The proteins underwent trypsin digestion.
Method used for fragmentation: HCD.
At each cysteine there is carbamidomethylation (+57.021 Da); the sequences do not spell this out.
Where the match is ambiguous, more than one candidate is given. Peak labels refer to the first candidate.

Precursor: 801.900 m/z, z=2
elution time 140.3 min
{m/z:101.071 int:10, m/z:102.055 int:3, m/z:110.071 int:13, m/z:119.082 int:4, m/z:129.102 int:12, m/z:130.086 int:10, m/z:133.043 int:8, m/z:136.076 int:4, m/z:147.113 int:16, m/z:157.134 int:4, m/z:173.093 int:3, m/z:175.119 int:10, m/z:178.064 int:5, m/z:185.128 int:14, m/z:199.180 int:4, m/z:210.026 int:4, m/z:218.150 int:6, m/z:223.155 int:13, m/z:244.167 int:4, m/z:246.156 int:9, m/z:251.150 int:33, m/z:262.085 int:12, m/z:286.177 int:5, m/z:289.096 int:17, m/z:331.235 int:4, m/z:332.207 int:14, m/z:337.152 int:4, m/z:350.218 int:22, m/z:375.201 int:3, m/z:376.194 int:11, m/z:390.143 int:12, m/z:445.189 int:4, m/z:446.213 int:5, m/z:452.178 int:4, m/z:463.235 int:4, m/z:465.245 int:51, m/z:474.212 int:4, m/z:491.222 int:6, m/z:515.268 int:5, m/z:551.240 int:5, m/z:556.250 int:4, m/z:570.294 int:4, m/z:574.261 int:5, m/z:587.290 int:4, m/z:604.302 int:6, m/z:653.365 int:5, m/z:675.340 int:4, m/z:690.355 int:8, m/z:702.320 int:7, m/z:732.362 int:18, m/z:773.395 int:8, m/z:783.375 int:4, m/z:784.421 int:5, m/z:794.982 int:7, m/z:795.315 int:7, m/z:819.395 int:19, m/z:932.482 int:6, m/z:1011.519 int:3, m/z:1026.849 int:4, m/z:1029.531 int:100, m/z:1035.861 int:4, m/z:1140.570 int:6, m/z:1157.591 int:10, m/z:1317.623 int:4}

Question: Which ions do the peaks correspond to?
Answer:
| m/z | ion |
|---|---|
| 175.119 | y1 +R |
| 376.194 | y3 +NS |
| 491.222 | y4 +D |
| 604.302 | y5 +L |
| 675.340 | y6 +A |
| 732.362 | y7 +G |
| 819.395 | y8 +S |
| 932.482 | y9 +L |
| 1029.531 | y10 +P |
| 515.268 | y10++ |
| 1157.591 | y11 +Q |
| 1317.623 | y12 +C |
| 185.128 | b2 +IA |
| 286.177 | b3 +T |
| 574.261 | b5 +CQ |
| 1011.519 | y10-H2O |
| 1140.570 | y11-NH3 |
| 570.294 | y11-H2O++ |
| 556.250 | b5-H2O |
| 157.134 | a2 |
| 173.093 | AT internal |
| 262.085 | TC internal |
| 289.096 | CQ internal |
| 390.143 | TCQ internal |
| 101.071 | imm. Q |
| 133.043 | imm. C(cam) |

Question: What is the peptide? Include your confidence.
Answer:
  IATCQPLSGALDNSR (very high, 99%)

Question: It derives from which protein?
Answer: Prominin-2 (PROM2, Q8N271), residues 753 to 767.

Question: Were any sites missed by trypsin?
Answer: Missed sites: 0.